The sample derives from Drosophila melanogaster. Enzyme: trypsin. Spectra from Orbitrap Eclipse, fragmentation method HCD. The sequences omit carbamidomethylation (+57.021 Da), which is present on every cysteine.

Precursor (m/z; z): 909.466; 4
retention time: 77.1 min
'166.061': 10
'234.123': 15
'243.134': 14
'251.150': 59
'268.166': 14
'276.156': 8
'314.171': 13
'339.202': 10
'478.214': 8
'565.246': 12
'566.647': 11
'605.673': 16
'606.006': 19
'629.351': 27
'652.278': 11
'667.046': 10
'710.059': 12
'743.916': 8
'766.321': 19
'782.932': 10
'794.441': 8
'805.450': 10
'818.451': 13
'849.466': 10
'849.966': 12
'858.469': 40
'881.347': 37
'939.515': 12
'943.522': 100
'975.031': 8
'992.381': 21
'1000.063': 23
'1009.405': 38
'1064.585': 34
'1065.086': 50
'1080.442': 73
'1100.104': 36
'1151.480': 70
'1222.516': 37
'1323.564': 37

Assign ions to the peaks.
276.156 [y2] | 478.214 [y4] | 565.246 [y5] | 652.278 [y6] | 766.321 [y7] | 881.347 [y8] | 1009.405 [y9] | 1080.442 [y10] | 1151.480 [y11] | 1222.516 [y12] | 1323.564 [y13] | 251.150 [b2] | 743.916 [b13²⁺] | 794.441 [b14²⁺] | 858.469 [b15²⁺] | 605.673 [b16³⁺] | 943.522 [b17²⁺] | 629.351 [b17³⁺] | 1000.063 [b18²⁺] | 667.046 [b18³⁺] | 1064.585 [b19²⁺] | 710.059 [b19³⁺] | 1100.104 [b20²⁺] | 992.381 [y9-NH3] | 849.466 [b15-H2O²⁺] | 243.134 [internal LE] | 314.171 [internal ALE] | 339.202 [internal PQI] | 606.006 [b16³⁺ M+1] | 849.966 [b15-H2O²⁺ M+1] | 1065.086 [b19²⁺ M+1]

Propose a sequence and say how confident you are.
LHPQIIVSGWRQATQVALEALTAAAQDNSSSDEK
Estimated probability: 99%
Could also be: none

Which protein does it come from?
T-complex protein 1 subunit beta (CCT2, Q9W392), residues 121 to 154.